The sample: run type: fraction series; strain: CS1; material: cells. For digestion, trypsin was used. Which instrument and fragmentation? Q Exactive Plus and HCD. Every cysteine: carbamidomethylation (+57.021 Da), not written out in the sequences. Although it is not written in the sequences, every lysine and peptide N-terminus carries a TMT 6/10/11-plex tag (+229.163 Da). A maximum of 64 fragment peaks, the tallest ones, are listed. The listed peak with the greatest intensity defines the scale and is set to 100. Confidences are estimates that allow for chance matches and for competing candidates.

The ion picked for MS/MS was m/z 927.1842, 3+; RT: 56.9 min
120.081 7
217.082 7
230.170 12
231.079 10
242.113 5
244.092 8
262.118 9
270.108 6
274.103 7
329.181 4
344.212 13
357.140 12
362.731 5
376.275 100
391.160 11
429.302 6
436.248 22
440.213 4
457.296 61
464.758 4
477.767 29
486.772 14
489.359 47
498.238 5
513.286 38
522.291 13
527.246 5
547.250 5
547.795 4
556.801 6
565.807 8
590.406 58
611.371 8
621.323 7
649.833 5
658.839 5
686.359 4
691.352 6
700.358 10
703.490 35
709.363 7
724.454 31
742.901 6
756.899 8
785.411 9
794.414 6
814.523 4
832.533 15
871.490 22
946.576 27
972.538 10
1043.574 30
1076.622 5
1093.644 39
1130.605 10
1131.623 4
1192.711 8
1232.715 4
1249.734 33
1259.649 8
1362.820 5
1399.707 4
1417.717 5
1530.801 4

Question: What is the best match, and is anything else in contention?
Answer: NLPGLM(ox)TASEGTLGVFNELTLK
Posterior probability: 99%
Runners-up: none found

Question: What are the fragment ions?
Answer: 120.081 is imm(F); 217.082 is internal SE; 230.170 is tag ion; 244.092 is internal NE; 262.118 is internal FN; 274.103 is internal SEG; 329.181 is internal GTLG; 344.212 is b1+; 376.275 is y1+; 391.160 is internal FNE; 429.302 is a2+; 457.296 is b2+; 489.359 is y2+; 590.406 is y3+; 611.371 is b4+; 703.490 is y4+; 724.454 is b5+; 814.523 is y5-H2O+; 832.533 is y5+; 871.490 is b6+; 946.576 is y6+; 972.538 is b7+; 1043.574 is b8+; 1076.622 is y7-NH3+; 1093.644 is y7+; 1130.605 is b9+; 1192.711 is y8+; 1232.715 is y9-NH3+; 1249.734 is y9+; 1259.649 is b10+; 1362.820 is y10+; 1399.707 is b12-H2O+; 1417.717 is b12+; 1530.801 is b13+

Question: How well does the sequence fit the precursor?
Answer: Computed m/z 927.1820, giving +2.3 ppm error.

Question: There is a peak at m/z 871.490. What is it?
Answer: The annotation at m/z 871.490 is b6+, which stands for the first 6 residues (NLPGLM), charge 1+.

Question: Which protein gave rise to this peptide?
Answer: FAD-binding protein (DQK91_10490, A0A6P1ZFW2), residues 191 to 212.

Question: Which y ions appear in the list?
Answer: y1, y2, y3, y4, y5, y6, y7, y8, y9 and y10.